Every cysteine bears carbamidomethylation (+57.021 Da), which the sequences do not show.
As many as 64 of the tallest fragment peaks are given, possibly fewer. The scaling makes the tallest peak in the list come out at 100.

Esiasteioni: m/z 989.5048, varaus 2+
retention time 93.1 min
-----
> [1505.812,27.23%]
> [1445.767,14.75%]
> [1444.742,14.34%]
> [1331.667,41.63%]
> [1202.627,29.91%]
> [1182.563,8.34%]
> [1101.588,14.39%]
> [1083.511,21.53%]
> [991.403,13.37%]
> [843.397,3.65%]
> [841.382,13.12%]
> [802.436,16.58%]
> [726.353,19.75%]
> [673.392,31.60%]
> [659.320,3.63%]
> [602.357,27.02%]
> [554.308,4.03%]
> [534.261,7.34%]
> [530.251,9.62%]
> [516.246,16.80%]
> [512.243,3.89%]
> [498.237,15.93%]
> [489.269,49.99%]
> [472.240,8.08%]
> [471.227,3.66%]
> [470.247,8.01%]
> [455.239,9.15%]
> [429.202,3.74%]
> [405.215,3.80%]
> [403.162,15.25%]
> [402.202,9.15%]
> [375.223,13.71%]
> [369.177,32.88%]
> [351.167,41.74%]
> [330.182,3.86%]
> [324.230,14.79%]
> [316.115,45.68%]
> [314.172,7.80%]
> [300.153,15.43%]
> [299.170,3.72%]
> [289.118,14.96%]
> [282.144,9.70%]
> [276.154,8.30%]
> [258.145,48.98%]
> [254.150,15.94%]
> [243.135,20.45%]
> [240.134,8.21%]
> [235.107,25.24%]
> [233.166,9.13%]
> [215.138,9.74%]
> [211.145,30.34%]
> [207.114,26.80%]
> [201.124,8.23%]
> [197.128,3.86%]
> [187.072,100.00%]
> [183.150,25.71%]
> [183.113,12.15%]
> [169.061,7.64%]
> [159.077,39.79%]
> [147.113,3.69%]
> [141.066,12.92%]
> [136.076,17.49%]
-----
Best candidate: EGLSFIETS[Formyl]ALEALNVEK - probable, 85%; alternatively other - outside chance, 15%
Mods: formylation on S9 | Formula: C87H140N20O32 | Calculated monoisotopic mass: 1976.9943 Da | Precursor error: +0.4 ppm | Explained intensity: 59% | Bonds covered: 13 of 17 | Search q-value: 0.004 | Precursor neutral mass: 1976.995 Da | Residues whose order the peaks leave open: E1-G2, S4-F5, S9-L11
Identified fragments: y1 147.113; a2 159.077; b2-H2O 169.061; int(LS-H2O) 183.113; b2 187.072; int(LS) 201.124; int(SF-CO) 207.114; int(IE-CO) 215.138; int(SF) 235.107; int(IE) 243.135; y2-H2O 258.145; y2 276.154; b3-H2O 282.144; int(ALN) 299.170; b3 300.153; int(ALE) 314.172; b4-H2O 369.177; y3 375.223; int(GLSF) 405.215; y4-NH3 472.240; y4 489.269; b5-H2O 516.246; b5 534.261; y5 602.357; y6 673.392; y7 802.436; y10 1101.588; y11 1202.627; y12 1331.667; y13 1444.742

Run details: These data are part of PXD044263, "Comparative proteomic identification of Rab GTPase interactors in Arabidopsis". The sample material stems from Arabidopsis thaliana. Recorded for this sample: strain: Col-0; material: roots; treatment: naphthyl acetic acid; dose: 5 µM; time: 3 days after treatment (17 days growth); medium: 0.3x Murashige and Skoog, 1% sucrose, liquid; extract: anti-GFP co-immunoprecipitation of crosslinked microsomes. Digestion was done with trypsin. Instrument: Q Exactive.